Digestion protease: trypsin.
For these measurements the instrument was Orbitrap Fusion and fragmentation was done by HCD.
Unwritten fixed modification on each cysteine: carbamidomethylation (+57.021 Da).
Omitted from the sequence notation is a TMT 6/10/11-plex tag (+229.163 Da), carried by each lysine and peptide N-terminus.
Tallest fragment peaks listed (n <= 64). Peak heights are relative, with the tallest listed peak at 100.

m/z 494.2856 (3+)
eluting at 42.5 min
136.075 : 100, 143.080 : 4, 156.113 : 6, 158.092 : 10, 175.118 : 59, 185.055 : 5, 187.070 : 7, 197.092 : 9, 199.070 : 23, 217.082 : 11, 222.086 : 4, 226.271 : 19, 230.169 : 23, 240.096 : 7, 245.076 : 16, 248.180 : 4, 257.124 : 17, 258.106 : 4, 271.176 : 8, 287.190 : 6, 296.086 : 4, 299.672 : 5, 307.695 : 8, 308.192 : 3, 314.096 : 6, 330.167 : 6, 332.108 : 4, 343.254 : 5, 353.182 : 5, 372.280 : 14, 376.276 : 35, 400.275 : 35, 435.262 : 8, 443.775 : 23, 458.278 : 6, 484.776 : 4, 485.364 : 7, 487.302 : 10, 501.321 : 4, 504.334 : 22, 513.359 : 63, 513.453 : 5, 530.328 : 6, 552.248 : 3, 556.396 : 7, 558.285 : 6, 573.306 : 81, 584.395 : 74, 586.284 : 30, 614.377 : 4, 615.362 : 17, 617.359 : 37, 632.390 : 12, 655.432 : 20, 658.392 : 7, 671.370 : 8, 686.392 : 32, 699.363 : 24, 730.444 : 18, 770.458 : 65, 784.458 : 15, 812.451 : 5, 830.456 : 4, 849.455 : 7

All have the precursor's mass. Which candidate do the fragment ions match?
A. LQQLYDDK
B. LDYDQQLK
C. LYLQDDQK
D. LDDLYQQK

The answer is D. Totals of matched b and y ions: 2 for A, 3 for B, 3 for C and 8 for D.

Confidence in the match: very strong
Assignments: 376.276 y(1), 504.334 y(2), 632.390 y(3), 343.254 b(1), 458.278 b(2), 573.306 b(3), 686.392 b(4), 849.455 b(5), 487.302 y(2)-NH3, 615.362 y(3)-NH3, 658.392 a(4), 136.075 Imm-Y, 230.169 whole tag